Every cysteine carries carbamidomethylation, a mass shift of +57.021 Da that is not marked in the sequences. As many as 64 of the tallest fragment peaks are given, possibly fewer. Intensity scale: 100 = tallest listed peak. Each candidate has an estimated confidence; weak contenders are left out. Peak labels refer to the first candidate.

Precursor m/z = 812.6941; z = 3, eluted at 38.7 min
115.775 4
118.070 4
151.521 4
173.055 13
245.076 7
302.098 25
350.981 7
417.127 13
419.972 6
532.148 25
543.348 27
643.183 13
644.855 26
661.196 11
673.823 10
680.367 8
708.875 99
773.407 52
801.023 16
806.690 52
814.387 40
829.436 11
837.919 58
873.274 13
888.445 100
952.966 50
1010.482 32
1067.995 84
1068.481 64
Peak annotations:
m/z 543.348: y5
m/z 644.855: y12++
m/z 680.367: y13++
m/z 708.875: y14++
m/z 773.407: y15++
m/z 837.919: y16++
m/z 888.445: y17++
m/z 952.966: y18++
m/z 1010.482: y19++
m/z 1067.995: y20++
m/z 173.055: b2
m/z 302.098: b3
m/z 417.127: b4
m/z 532.148: b5
m/z 661.196: b6
m/z 643.183: b6-H2O
m/z 873.274: b8-H2O
m/z 806.690: precursor-H2O+++
m/z 245.076: int. ED
Candidate sequences:
- DGEDDETEEGAGDMSQVKPVLSK (prob. 0.99)
Theoretical neutral mass: 2435.0646 Da; Bonds covered: 11 of 22; From protein: C-Jun-amino-terminal kinase-interacting protein 3 (MAPK8IP3, Q9UPT6); Precursor neutral mass: 2435.060 Da

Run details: The sample was taken from Homo sapiens. Fragmentation was done with HCD.